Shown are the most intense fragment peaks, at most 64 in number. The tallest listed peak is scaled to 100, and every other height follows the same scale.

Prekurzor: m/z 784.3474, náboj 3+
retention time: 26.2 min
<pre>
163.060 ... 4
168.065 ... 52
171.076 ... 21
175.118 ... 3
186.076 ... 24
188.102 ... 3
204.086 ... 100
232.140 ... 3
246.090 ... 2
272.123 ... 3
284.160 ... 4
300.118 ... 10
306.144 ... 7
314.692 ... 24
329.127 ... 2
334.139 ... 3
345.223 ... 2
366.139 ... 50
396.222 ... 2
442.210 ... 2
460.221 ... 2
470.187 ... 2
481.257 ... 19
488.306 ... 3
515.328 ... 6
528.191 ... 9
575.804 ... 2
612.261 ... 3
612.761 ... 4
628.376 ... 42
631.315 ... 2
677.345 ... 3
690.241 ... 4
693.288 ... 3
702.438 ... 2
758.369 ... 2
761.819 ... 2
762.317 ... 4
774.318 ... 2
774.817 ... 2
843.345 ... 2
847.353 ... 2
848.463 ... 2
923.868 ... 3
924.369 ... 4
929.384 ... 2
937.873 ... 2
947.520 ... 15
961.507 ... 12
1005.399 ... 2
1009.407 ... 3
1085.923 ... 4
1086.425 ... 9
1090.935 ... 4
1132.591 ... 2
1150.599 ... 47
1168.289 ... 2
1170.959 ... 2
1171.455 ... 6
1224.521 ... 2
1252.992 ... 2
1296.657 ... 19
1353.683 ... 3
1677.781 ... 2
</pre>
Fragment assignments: 168.07 oxonium HexNAc-2H2O | 186.08 oxonium HexNAc-H2O | 204.09 oxonium HexNAc | 246.09 b2 | 329.13 b3-18 | 366.14 oxonium HexHexNAc | 442.21 b4-18 | 460.22 b4 | 488.31 y4 | 528.19 oxonium Hex2HexNAc | 575.80 Y1^2+ | 677.35 Y2^2+ | 702.44 y6 | 758.37 Y3^2+ | 947.52 Y0 | 1150.60 Y1 | 1296.66 Y1+Fuc | 1353.68 Y2 | 1677.78 Y4
First choice: N(+1403.51)MTLLVEK
Match confidence: good
Calculated monoisotopic mass: 2350.0231 Da | Mass error: -1.2 ppm | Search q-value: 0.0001 | Observed mass: 2350.020 Da | Residues whose order the peaks leave open: N1-M2, T3-L4, L5-K8

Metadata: The protein sample was treated with trypsin for digestion. The technique used to fragment the peptides was HCD.